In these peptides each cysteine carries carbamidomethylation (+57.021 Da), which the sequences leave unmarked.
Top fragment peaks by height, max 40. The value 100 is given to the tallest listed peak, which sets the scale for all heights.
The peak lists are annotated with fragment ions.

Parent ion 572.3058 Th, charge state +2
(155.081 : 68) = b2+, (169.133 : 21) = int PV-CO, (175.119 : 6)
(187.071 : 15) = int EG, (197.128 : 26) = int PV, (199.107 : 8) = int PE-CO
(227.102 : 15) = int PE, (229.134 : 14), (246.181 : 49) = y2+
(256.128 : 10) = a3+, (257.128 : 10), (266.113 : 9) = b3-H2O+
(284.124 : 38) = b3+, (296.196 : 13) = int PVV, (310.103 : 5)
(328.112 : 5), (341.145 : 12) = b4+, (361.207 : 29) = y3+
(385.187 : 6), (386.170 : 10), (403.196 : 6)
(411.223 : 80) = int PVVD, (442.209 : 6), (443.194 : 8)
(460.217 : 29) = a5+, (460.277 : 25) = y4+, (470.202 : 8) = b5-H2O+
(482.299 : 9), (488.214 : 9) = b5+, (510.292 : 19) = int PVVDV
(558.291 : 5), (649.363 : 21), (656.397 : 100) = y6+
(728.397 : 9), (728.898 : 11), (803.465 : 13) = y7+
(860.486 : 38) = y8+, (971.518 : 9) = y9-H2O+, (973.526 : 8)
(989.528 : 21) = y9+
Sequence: GPEGFPVVDVK (prob. 99%)
Mods: none
Formula: C53H82N12O16
Calculated mass: 1142.5972 Da
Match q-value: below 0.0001
Protein: Elongation factor G (SPO3533, Q5LMN0)
Protein's organism: Ruegeria pomeroyi
Neutral mass: 1142.597 Da
Stretches of unproven order: G1-P2, P6-V7, V10-K11

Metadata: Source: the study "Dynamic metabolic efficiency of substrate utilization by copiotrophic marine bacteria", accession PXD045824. Species in the dataset: Alteromonas macleodii and Ruegeria pomeroyi DSS-3. Proteins were digested with trypsin. Instrument for these spectra: Orbitrap Fusion.